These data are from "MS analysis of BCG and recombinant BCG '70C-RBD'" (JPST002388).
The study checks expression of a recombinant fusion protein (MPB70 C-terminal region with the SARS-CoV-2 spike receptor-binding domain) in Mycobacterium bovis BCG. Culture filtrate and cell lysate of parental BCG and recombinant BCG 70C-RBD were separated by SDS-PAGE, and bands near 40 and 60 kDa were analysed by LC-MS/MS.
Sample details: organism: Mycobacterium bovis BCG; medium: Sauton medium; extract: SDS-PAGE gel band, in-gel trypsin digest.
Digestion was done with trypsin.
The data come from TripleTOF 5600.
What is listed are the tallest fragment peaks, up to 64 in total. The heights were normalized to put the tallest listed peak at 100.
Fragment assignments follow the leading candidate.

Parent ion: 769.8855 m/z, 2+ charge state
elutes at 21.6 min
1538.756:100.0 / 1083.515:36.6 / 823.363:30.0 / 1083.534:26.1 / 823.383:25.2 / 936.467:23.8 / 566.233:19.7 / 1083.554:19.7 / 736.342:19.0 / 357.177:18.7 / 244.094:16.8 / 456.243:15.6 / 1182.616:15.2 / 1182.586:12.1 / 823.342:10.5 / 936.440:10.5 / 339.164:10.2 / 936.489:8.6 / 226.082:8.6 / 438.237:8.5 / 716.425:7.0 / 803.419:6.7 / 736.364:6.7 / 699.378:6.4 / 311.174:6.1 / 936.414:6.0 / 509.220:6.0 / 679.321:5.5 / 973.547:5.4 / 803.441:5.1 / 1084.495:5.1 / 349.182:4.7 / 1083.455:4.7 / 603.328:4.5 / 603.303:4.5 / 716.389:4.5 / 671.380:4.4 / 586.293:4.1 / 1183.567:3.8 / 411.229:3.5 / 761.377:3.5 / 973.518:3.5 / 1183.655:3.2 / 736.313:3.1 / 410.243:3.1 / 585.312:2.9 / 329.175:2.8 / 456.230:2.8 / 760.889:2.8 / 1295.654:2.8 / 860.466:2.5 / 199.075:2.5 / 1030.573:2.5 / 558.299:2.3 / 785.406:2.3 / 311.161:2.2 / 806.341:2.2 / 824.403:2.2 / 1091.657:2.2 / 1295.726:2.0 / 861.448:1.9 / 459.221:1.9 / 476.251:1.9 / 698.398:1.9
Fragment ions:
m/z 1538.76: p
m/z 823.36: y8
m/z 1083.53: y10
m/z 936.47: y9
m/z 566.23: y5
m/z 736.34: y7
m/z 357.18: b3
m/z 244.09: b2
m/z 456.24: b4
m/z 1182.59: y11
m/z 339.16: b3-H2O
m/z 226.08: b2-H2O
m/z 438.24: b4-H2O
m/z 803.42: b7
m/z 699.38: b6-NH3
m/z 509.22: y4
m/z 679.32: y6
m/z 973.55: b9
m/z 349.18: y3
m/z 603.30: b5
m/z 716.39: b6
m/z 586.29: b5-NH3
m/z 761.38: p-NH3++
m/z 585.31: b5-H2O
m/z 760.89: p-H2O++
m/z 1295.65: y12
m/z 860.47: b8
m/z 1030.57: b10
m/z 785.41: b7-H2O
m/z 806.34: y8-NH3
m/z 698.40: b6-H2O
Best candidate: ENIVFISGIGC(+57.02)SSR [near certain, 99%]
Calculated monoisotopic mass: 1537.7559 Da
Observed mass: 1537.756 Da
Order not fixed by the main ion series: E1-N2, S12-R14